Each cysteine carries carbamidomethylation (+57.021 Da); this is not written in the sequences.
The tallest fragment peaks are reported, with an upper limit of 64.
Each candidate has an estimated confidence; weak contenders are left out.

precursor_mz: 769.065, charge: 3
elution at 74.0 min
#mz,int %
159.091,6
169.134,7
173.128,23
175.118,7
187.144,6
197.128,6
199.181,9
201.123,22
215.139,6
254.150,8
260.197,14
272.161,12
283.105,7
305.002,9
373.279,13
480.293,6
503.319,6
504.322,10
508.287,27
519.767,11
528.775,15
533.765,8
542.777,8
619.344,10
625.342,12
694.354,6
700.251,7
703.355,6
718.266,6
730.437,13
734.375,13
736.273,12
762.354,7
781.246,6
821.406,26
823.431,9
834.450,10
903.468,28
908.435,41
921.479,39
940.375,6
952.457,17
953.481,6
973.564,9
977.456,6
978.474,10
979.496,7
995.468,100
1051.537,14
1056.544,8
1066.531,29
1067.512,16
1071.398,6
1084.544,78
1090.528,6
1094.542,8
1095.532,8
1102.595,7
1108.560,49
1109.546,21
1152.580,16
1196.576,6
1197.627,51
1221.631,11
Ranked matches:
* SIAVHPTQSYILSSSDDMLIK, 99%
PTMs: none | Elemental formula: C101H165N25O34S | Bonds covered: 15 of 20 | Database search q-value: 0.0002 | Precursor neutral mass: 2304.173 Da
Labelled peaks:
173.128 → a2
187.144 → y3^2
201.123 → b2
254.150 → b3-H2O
260.197 → y2
272.161 → b3
373.279 → y3
480.293 → a5
504.322 → y4
508.287 → b5
533.765 → b10-H2O^2
542.777 → b10^2
619.344 → y5
734.375 → y6
821.406 → y7
834.450 → b8
903.468 → b9-H2O
908.435 → y8
921.479 → b9
977.456 → y9-H2O
995.468 → y9
1056.544 → a10
1066.531 → b10-H2O
1067.512 → b10-NH3
1084.544 → b10
1108.560 → y10
1197.627 → b11
1221.631 → y11

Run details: The proteins underwent trypsin digestion. How were the spectra acquired? On Q Exactive HF-X, using HCD.